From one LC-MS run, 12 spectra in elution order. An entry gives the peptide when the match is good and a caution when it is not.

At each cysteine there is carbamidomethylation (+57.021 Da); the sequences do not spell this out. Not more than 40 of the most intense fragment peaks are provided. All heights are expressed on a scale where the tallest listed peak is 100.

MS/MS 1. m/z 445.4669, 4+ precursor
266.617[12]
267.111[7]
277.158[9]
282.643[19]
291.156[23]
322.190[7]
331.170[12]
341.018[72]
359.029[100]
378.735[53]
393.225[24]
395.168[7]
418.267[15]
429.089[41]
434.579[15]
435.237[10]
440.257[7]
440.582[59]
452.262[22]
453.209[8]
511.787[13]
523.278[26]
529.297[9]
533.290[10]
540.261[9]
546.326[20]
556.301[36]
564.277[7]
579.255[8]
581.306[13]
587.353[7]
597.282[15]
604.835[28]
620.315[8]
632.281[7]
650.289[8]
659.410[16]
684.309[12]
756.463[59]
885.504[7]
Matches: unassigned
Neutral mass: 1777.838 Da
A peptide near this m/z would explain some peaks: AEHGPSASGM(+15.99)AFR [z=3] - y2 = 322.190 | y3 = 393.225 | b4 = 395.168 | y4 = 540.261 | b6 = 579.255 | y5 = 597.282 | b7 = 650.289 | y6 = 684.309

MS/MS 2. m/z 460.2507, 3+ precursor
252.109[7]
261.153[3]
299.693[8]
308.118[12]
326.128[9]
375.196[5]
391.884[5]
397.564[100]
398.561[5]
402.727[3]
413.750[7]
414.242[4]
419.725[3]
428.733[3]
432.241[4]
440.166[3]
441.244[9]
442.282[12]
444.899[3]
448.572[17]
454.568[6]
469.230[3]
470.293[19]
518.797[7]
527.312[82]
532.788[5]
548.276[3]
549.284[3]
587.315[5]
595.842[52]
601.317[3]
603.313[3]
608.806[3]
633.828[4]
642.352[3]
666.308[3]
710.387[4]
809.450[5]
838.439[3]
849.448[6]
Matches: unidentified
Neutral mass: 1377.730 Da

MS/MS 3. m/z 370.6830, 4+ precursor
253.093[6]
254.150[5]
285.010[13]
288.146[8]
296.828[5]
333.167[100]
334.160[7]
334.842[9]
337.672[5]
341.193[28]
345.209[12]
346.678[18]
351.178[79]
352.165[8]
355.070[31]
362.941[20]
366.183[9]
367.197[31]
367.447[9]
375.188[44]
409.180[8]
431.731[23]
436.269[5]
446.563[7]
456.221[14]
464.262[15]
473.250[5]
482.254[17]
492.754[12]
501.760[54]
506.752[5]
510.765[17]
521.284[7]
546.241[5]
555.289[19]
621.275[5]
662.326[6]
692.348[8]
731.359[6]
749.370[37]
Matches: none found
Neutral mass: 1478.703 Da

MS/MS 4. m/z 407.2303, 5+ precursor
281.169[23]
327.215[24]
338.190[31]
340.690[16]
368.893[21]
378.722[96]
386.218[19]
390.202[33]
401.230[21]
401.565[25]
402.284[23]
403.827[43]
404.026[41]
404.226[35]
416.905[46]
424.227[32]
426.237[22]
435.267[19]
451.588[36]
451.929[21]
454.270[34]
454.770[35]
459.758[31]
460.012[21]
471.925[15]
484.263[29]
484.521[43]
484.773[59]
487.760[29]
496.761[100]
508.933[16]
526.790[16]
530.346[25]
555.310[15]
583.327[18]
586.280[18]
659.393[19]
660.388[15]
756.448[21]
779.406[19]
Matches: unassigned
Neutral mass: 2031.115 Da

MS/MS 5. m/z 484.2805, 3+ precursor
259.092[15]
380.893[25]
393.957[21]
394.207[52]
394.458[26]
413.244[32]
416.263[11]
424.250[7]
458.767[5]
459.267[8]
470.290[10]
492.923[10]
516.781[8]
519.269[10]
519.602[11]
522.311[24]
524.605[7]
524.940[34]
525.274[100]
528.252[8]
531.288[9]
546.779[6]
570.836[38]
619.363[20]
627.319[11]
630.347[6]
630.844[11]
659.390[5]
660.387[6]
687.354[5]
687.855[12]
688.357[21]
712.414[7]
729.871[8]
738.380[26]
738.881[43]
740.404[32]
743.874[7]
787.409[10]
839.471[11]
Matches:
1. AAAPPPVPPQRPPR (0.85)
Protein match: Glycosyl transferase, group 1 (MXAN_2992, Q1D822) | Protein positions: 848-861 | Organism: Myxococcus xanthus | Neutral mass: 1449.820 Da
Fragment matches: y10²⁺ = 570.836 | y11³⁺ = 413.244 | y9²⁺ = 522.311 | y11²⁺ = 619.363 | y7²⁺ = 424.250 | b13-NH3²⁺ = 630.347

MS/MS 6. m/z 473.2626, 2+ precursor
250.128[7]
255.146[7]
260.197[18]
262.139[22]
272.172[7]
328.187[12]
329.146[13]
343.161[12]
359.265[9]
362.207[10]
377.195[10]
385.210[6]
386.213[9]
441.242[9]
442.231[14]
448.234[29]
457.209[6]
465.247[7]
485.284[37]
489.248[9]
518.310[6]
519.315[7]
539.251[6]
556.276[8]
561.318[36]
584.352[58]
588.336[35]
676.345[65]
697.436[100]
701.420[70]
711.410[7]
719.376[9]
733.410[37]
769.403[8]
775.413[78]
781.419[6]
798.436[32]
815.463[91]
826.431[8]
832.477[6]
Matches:
1. LAAELAAMR (0.60)
Neutral mass: 944.511 Da
Fragment matches: y5 = 561.318 | y4 = 448.234 | y3 = 377.195 | b4 = 385.210
Looks chimeric with: TFLVVNPR [z=2] - y2 = 272.172 | b3 = 362.207 | y3 = 386.213 | y4 = 485.284 | y5 = 584.352 | y6 = 697.436

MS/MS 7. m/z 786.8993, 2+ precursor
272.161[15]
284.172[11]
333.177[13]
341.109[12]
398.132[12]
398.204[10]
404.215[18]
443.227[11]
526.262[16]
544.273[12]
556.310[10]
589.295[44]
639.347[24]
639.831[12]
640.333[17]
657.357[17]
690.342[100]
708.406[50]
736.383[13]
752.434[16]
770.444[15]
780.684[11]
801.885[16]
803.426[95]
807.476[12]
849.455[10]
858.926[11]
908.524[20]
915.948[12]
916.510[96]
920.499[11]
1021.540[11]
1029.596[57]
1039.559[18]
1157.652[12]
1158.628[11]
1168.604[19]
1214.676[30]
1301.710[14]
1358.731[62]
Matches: unknown
Neutral mass: 1571.784 Da
A peptide near this m/z would explain some peaks: TLGSGQLLITGQAEGK [z=2] - b3 = 272.161 | y3 = 333.177 | y4 = 404.215 | b6 = 544.273 | y6 = 589.295 | b7 = 657.357 | y7 = 690.342 | b8 = 770.444 | y8 = 803.426 | y9 = 916.510 | y10 = 1029.596 | y11 = 1157.652 | y12 = 1214.676 | y13 = 1301.710 | y14 = 1358.731

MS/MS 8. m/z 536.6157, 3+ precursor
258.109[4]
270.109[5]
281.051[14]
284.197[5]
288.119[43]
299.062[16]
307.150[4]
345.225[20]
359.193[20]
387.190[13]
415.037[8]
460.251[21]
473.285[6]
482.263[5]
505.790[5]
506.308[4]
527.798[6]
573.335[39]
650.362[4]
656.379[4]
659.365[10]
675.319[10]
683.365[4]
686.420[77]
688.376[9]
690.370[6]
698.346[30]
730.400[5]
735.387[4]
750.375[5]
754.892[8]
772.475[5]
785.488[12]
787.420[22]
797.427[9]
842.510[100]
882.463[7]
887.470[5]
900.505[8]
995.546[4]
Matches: no confident match
Neutral mass: 1606.825 Da
A peptide near this m/z would explain some peaks: TEGVLLDLGR [z=2] - b3 = 288.119 | y3 = 345.225 | b4 = 387.190 | y4 = 460.251 | y5 = 573.335 | y6 = 686.420 | y7 = 785.488 | y8 = 842.510

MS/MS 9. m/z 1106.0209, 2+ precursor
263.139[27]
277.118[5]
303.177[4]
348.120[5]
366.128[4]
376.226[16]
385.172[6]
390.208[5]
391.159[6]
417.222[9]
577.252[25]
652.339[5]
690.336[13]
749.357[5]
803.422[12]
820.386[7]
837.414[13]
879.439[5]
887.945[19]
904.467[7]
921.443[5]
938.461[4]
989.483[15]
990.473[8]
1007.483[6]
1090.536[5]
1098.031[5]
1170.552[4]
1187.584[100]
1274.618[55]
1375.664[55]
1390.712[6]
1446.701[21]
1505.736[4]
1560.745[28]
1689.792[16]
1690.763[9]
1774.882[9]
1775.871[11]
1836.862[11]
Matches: none found
Neutral mass: 2210.027 Da

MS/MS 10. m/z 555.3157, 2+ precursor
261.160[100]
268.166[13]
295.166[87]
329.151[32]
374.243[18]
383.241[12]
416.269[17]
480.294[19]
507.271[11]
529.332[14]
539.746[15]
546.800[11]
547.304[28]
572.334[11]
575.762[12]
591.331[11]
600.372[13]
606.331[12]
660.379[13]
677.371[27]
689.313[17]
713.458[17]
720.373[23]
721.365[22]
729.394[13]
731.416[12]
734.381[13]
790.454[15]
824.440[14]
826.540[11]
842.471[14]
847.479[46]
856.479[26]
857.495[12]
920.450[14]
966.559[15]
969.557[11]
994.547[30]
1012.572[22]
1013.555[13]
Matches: not identified
Neutral mass: 1108.617 Da

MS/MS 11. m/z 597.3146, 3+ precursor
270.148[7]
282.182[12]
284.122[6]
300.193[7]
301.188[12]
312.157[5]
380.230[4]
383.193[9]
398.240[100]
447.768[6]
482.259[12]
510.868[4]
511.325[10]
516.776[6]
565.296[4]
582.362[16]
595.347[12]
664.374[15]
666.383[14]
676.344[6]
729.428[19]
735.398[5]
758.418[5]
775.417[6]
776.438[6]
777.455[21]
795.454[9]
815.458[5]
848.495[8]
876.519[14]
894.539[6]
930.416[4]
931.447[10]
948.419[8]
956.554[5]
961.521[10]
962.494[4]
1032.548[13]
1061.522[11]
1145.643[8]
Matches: no peptide assigned
Neutral mass: 1788.922 Da

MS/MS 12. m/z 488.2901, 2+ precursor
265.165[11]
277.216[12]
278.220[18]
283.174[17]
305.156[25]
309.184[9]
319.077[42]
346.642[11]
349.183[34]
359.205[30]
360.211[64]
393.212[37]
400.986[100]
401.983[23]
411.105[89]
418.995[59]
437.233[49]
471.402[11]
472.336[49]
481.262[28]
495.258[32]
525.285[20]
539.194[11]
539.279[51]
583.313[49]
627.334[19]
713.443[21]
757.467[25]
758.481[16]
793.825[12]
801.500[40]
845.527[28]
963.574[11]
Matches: unassigned
Neutral mass: 974.566 Da

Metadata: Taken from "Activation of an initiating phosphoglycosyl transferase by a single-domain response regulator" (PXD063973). The sample was taken from Myxococcus xanthus DK 1622. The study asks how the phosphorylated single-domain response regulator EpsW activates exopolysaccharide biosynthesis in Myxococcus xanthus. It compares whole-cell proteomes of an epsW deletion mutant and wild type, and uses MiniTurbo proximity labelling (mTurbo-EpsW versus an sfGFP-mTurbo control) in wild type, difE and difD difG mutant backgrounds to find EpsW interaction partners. Sample conditions: strain: DK1622 background; material: cells. The proteins underwent trypsin digestion. Fragment spectra were generated by HCD and measured on Orbitrap Exploris 480.